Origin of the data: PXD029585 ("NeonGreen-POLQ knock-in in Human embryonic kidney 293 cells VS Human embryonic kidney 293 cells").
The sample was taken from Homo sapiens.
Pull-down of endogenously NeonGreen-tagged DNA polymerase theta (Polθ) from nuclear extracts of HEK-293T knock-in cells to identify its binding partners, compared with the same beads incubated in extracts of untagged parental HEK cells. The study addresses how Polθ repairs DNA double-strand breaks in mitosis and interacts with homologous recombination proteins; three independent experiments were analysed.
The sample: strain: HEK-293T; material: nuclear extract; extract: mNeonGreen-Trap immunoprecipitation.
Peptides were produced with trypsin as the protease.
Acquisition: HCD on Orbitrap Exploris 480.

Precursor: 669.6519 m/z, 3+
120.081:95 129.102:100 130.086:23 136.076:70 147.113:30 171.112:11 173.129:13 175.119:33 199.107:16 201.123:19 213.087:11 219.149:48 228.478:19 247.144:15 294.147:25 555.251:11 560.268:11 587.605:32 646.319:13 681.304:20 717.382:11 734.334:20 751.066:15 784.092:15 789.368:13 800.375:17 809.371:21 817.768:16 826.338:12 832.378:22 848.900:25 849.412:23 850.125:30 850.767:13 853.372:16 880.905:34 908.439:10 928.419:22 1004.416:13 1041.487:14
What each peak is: 147.113 = y1 +K, 294.147 = y2 +M(+15.99), 853.372 = y7, 832.378 = y14^2, 555.251 = y14^3, 880.905 = y15^2 +P, 587.605 = y15^3, 247.144 = b2 +VF, 129.102 = y1-H2O, 130.086 = y1-NH3, 800.375 = y14-CH4SO^2, 848.900 = y15-CH4SO^2, 219.149 = a2, 681.304 = PPDEIE internal, 120.081 = imm F
Match: VFPPDEIEQVSNKDDM(+15.99)K (highly likely, 90%)
PTMs: oxidation on M16
Chemical formula: C86H135N21O32S
Theoretical neutral mass: 2005.9303 Da
Error: +1.8 ppm
Intensity explained: 53%
Backbone bonds with an ion: 5 of 16
Protein: Mitochondrial carrier homolog 1 (MTCH1, Q9NZJ7)
Measured neutral mass: 2005.934 Da